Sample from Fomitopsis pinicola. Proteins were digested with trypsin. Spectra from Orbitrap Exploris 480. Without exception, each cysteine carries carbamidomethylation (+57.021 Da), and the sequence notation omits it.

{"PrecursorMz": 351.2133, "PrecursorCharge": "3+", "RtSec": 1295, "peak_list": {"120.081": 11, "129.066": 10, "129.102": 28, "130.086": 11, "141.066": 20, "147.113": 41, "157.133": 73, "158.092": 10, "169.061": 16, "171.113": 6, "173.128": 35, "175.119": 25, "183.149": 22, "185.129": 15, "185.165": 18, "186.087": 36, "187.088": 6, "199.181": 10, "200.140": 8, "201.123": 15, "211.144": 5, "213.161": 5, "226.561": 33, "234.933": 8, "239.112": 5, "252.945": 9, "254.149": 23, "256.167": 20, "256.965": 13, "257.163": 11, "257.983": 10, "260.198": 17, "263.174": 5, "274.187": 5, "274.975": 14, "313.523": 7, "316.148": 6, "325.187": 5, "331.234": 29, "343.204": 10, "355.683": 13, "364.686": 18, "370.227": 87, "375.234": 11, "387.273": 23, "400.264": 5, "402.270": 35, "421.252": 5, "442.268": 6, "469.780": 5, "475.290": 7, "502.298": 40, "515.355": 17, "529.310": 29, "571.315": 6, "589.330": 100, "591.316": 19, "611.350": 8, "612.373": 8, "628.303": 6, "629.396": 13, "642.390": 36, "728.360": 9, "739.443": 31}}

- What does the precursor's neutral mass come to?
  From (m/z − 1.00728) × 3 we get 1050.618 Da.

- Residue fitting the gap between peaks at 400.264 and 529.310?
  The spacing comes out at 129.046. That corresponds to glutamate (E), residue mass 129.043.

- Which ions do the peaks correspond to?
  370.227 -> y6^2+, 157.133 -> a2, 147.113 -> y1, 642.390 -> y5, 739.443 -> y6, 529.310 -> y4, 129.102 -> y1-H2O, 185.129 -> b2, 130.086 -> y1-NH3, 400.264 -> y3

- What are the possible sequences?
  ALGAPLERPK (confident, 99%)

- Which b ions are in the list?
  b2.